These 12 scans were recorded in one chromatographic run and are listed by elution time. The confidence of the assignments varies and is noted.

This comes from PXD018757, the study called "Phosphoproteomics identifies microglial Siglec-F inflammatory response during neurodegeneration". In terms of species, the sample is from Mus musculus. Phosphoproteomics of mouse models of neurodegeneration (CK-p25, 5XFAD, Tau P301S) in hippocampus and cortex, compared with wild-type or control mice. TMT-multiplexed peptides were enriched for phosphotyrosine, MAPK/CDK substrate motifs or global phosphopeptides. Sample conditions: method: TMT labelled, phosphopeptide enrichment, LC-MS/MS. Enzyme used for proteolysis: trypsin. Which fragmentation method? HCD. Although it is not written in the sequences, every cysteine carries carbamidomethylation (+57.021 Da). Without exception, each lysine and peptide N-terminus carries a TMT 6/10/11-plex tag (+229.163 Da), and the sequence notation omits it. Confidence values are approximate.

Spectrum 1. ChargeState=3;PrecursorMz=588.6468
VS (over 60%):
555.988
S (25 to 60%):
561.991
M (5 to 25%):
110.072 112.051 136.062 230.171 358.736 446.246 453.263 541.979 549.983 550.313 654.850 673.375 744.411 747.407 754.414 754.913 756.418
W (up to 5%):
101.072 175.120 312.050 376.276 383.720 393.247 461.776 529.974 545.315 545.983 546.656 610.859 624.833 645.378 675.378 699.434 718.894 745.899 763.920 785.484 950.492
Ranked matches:
1) SEVQAHS[Phospho]PSRK (very strong, 99%)
Elemental formula: C66[13C]8H125N20[15N]2O25P; Calculated monoisotopic mass: 1762.9133 Da; Organism: Mus musculus; Precursor neutral mass: 1762.919 Da
Fragment ions: parent-H3PO4+++ (555.99) | whole tag (230.17) | immonium H (110.07) | y4++ (358.74) | b5 (744.41) | b4 (673.38) | b2 (446.25) | b3 (545.32) | y1 (376.28) | y9-H3PO4++ (610.86) | b7-H3PO4 (950.49) | immonium Q (101.07) | y6-H3PO4++ (461.78) | y10-H3PO4++ (675.38) | a4 (645.38) | y5-H3PO4++ (393.25) | y5-H3PO4 (785.48) | y4-NH3 (699.43)

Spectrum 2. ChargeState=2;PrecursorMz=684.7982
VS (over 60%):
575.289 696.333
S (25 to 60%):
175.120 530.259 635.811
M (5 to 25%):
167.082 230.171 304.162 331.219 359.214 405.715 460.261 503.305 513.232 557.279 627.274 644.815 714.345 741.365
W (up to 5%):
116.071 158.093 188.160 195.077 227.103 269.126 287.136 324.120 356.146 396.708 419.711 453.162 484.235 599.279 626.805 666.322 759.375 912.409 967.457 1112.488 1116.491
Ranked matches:
1) ETDPS[Phospho]PEER (very strong, 99%)
Elemental formula: C50[13C]4H87N13[15N]O25P; Calculated monoisotopic mass: 1367.5809 Da; Organism: Mus musculus; Precursor neutral mass: 1367.582 Da
Fragment ions: b3 (575.29) | y6-H3PO4 (696.33) | parent-H3PO4++ (635.81) | y1 (175.12) | y4 (530.26) | y2 (304.16) | b1 (359.21) | whole tag (230.17) | b5-H3PO4 (741.37) | b3-H2O (557.28) | a1 (331.22) | y4-NH3 (513.23) | b2 (460.26) | b7-H3PO4 (967.46) | y2-NH3 (287.14) | y1-NH3 (158.09) | internal PE (227.10) | y8-H3PO4 (912.41) | internal PEE (356.15) | y5-H3PO4 (599.28)

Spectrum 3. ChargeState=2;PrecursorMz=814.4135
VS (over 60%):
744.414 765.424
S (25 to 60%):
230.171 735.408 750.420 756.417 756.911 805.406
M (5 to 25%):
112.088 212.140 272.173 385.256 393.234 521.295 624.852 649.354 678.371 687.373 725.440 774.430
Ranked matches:
1) YQQSS[Phospho]PSRLPR (strong, 90%)
2) YQQS[Phospho]SPSRLPR (very weak, 10%)
The site of the modification is ambiguous.
Elemental formula: C64[13C]4H112N20[15N]O23P; Calculated monoisotopic mass: 1626.8082 Da; Precursor neutral mass: 1626.812 Da
Fragment ions, taking the likeliest candidate: parent-H3PO4++ (765.42) | whole tag (230.17) | parent-H2O++ (805.41) | b1 (393.23) | b2 (521.30) | b10-H3PO4++ (678.37) | y2 (272.17) | y6 (725.44) | b3 (649.35) | immonium R-NH3 (112.09) | y3 (385.26)

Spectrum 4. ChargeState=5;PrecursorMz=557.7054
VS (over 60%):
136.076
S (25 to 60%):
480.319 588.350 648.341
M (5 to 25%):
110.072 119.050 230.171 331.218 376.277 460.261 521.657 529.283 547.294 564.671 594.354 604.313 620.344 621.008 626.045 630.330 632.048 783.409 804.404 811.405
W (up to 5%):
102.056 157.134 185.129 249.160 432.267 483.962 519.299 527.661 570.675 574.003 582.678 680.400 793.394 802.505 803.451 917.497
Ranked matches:
1) TESTYLAEIHRQS[Phospho]PKEK (very strong, 99%)
Elemental formula: C111[13C]12H202N28[15N]3O39P; Calculated monoisotopic mass: 2783.4827 Da; Organism: Mus musculus; Precursor neutral mass: 2783.491 Da
Fragment ions: immonium Y (136.08) | y4++ (480.32) | b4 (648.34) | b4-H2O (630.33) | whole tag (230.17) | b5 (811.41) | b3 (547.29) | b2 (460.26) | a4 (620.34) | b3-H2O (529.28) | immonium H (110.07) | a5 (783.41) | b1 (331.22) | y11+++ (621.01) | y1 (376.28) | a3 (519.30) | b5-H2O (793.39) | a2 (432.27) | internal LA (185.13) | internal LA-CO (157.13) | immonium E (102.06)

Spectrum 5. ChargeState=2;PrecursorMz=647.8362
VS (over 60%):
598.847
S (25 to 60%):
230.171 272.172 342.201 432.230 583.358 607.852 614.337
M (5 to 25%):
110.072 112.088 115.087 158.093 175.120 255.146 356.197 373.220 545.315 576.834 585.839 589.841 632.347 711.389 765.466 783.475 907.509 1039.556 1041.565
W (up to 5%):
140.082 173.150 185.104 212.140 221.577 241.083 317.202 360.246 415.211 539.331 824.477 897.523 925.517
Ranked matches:
1) SDIS[Phospho]PLTPR (very strong, 99%)
Elemental formula: C50[13C]4H93N13[15N]O20P; Calculated monoisotopic mass: 1293.6533 Da; Organism: Mus musculus; Precursor neutral mass: 1293.658 Da
Fragment ions: parent-H3PO4++ (598.85) | b2 (432.23) | b4-H3PO4 (614.34) | whole tag (230.17) | y2 (272.17) | y5 (583.36) | y2-NH3 (255.15) | y1 (175.12) | y3-NH3 (356.20) | y7-H3PO4 (765.47) | immonium R-NH3 (112.09) | b5-H3PO4 (711.39) | y1-NH3 (158.09) | y3 (373.22) | b3 (545.32) | b1 (317.20) | b7-H3PO4 (925.52) | b6-H3PO4 (824.48)

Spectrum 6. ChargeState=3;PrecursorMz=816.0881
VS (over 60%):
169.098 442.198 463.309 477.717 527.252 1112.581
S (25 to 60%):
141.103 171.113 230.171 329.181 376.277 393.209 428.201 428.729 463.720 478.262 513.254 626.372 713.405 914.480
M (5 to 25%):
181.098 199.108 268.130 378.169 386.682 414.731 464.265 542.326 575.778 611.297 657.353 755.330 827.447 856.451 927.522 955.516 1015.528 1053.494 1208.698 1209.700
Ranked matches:
1) RS[Phospho]SDQAVPAIPTSNSYSK (moderate, 65%)
2) RSS[Phospho]DQAVPAIPTSNSYSK (very weak, 35%)
The site of the modification is ambiguous.
Organism: Mus musculus; Precursor neutral mass: 2445.242 Da
Fragment ions, taking the likeliest candidate: b6++ (477.72) | internal PA (169.10) | y8 (1112.58) | b7++ (527.25) | b5++ (442.20) | y2 (463.31) | whole tag (230.17) | y1 (376.28) | y3 (626.37) | y4 (713.41) | y6 (914.48) | b4-H3PO4++ (329.18) | internal PA-CO (141.10) | internal AV (171.11) | b5-H3PO4++ (393.21) | b6-H3PO4++ (428.73) | b7-H3PO4++ (478.26) | b4++ (378.17) | b4-H3PO4 (657.35) | y7 (1015.53) | internal PT (199.11) | y5 (827.45) | b7-H3PO4 (955.52) | b9++ (611.30) | b7 (1053.49) | b3-H3PO4 (542.33) | b4 (755.33) | b6-H3PO4 (856.45) | b8++ (575.78) | internal PT-H2O (181.10)

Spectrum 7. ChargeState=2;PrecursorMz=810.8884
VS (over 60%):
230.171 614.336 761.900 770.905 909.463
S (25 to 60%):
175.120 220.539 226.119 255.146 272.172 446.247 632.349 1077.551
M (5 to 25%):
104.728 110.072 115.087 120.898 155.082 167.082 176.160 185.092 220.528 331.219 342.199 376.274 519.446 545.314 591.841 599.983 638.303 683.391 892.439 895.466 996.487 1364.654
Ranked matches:
1) TDVS[Phospho]PPSPQMPR (strong, 95%)
Elemental formula: C63[13C]4H111N17[15N]O24PS; Calculated monoisotopic mass: 1619.7581 Da; Organism: Mus musculus; Precursor neutral mass: 1619.762 Da
Fragment ions: whole tag (230.17) | parent-H3PO4++ (761.90) | y8 (909.46) | b4-H3PO4 (614.34) | b2 (446.25) | y2 (272.17) | y1 (175.12) | y2-NH3 (255.15) | internal PQ (226.12) | y10-H3PO4 (1077.55) | b7-H3PO4 (895.47) | b3 (545.31) | b1 (331.22) | y8-NH3 (892.44) | internal PS (185.09) | internal PPSPQM (638.30) | internal PS-H2O (167.08)

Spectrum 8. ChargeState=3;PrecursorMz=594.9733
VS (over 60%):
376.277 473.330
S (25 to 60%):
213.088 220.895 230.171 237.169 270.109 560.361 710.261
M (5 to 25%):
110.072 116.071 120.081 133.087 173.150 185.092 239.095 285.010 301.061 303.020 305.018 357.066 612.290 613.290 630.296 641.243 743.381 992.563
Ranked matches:
1) S[Phospho]DESLPDGLSPK (strong, 95%)
Elemental formula: C68[13C]8H126N15[15N]2O29P; Calculated monoisotopic mass: 1781.8854 Da; Organism: Mus musculus; Precursor neutral mass: 1781.898 Da
Fragment ions: y2 (473.33) | y1 (376.28) | whole tag (230.17) | internal PDG (270.11) | internal PD (213.09) | y2++ (237.17) | y3 (560.36) | b4-H2O (710.26) | b4-H3PO4 (630.30) | internal SP (185.09) | b5-H3PO4 (743.38) | b3 (641.24)

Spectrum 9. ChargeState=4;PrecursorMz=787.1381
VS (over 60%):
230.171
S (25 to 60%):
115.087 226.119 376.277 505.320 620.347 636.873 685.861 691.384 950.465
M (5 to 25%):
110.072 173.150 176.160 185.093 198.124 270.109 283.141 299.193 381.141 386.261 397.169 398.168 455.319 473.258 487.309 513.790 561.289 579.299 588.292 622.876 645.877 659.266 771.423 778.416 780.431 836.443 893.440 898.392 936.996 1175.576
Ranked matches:
1) S[Phospho]FDLGSPKPGDETTPQGDSADEK (very strong, 99%)
Elemental formula: C123[13C]12H213N29[15N]3O51P; Calculated monoisotopic mass: 3144.5109 Da; Organism: Mus musculus; Precursor neutral mass: 3144.523 Da
Fragment ions: whole tag (230.17) | y2 (505.32) | y3 (620.35) | y1 (376.28) | internal PQ (226.12) | y7 (950.47) | b8-H3PO4++ (636.87) | b8++ (685.86) | y4 (691.38) | y5 (778.42) | b3 (659.27) | internal PQGD (398.17) | b11-H3PO4++ (771.42) | b3-H3PO4 (561.29) | y9++ (588.29) | internal PQ-CO (198.12) | internal PGD (270.11) | internal PK (455.32) | y2-H2O (487.31) | y9 (1175.58) | internal PQG (283.14) | internal SP (185.09) | b1 (397.17) | y6 (893.44) | b6-H2O (898.39) | b14-H3PO4++ (937.00)

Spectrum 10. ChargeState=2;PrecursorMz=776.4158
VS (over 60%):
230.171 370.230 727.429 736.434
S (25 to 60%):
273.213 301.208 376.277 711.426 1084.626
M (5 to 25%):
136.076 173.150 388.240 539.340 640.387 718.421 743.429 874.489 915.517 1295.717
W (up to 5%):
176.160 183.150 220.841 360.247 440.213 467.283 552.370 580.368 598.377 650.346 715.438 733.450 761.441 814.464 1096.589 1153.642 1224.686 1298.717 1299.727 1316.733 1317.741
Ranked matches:
1) AS[Phospho]PLYATYK (very strong, 99%)
Elemental formula: C64[13C]8H113N12[15N]2O21P; Calculated monoisotopic mass: 1550.8151 Da; Organism: Mus musculus; Precursor neutral mass: 1550.817 Da
Fragment ions: b2-H3PO4 (370.23) | whole tag (230.17) | parent-H3PO4++ (727.43) | y1 (376.28) | b1 (301.21) | y7 (1084.63) | y4 (711.43) | a1 (273.21) | y2 (539.34) | y3 (640.39) | y5 (874.49) | b5-H3PO4 (743.43) | b7-H3PO4 (915.52) | immonium Y (136.08) | b4-H3PO4 (580.37) | b6-H3PO4 (814.46) | b3-H3PO4 (467.28) | y8-H3PO4 (1153.64) | a2 (440.21)

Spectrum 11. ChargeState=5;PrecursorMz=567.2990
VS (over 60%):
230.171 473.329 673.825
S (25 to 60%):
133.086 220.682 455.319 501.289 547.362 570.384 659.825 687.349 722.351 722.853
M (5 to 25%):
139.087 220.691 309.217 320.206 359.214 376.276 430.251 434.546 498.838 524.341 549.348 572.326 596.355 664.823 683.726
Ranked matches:
1) EAAADTSGREEPPTPKS[Phospho]PPK (strong, 90%)
Elemental formula: C111[13C]12H202N28[15N]3O42P; Calculated monoisotopic mass: 2831.4675 Da; Organism: Mus musculus; Precursor neutral mass: 2831.459 Da
Fragment ions: b11++ (673.83) | y2 (473.33) | whole tag (230.17) | y6-H3PO4++ (547.36) | b12++ 13C (722.85) | y2-H2O (455.32) | b3 (501.29) | b12++ (722.35) | y3 (570.38) | b5 (687.35) | y5-H3PO4++ (498.84) | y1 (376.28) | y4-H3PO4++ (320.21) | b4 (572.33) | b2 (430.25) | y6++ (596.36) | b1 (359.21) | b11-H2O++ (664.82)

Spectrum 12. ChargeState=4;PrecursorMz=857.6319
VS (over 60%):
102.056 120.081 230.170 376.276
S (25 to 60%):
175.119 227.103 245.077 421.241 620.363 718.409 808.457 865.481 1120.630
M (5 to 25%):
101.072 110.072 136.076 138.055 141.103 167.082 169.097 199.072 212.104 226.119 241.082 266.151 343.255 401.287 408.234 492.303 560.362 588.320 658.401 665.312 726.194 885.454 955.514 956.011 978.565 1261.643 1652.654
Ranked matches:
1) VYQTS[Phospho]PTDEDEEDDESSAAALFTSELLR (weak, 45%)
2) VYQTSPT[Phospho]DEDEEDDESSAAALFTSELLR (very weak, 15%)
3) VYQTSPTDEDEEDDES[Phospho]SAAALFTSELLR (very weak, 10%)
4) VYQTSPTDEDEEDDESS[Phospho]AAALFTSELLR (very weak, 10%)
The site of the modification is ambiguous.
Precursor neutral mass: 3426.498 Da
Fragment ions, taking the likeliest candidate: immonium F (120.08) | whole tag (230.17) | immonium E (102.06) | y1 (175.12) | y7 (865.48) | b3 (620.36) | y10 (1120.63) | y6 (718.41) | immonium Q (101.07) | y8 (978.57) | immonium Y (136.08) | b2 (492.30) | y3 (401.29)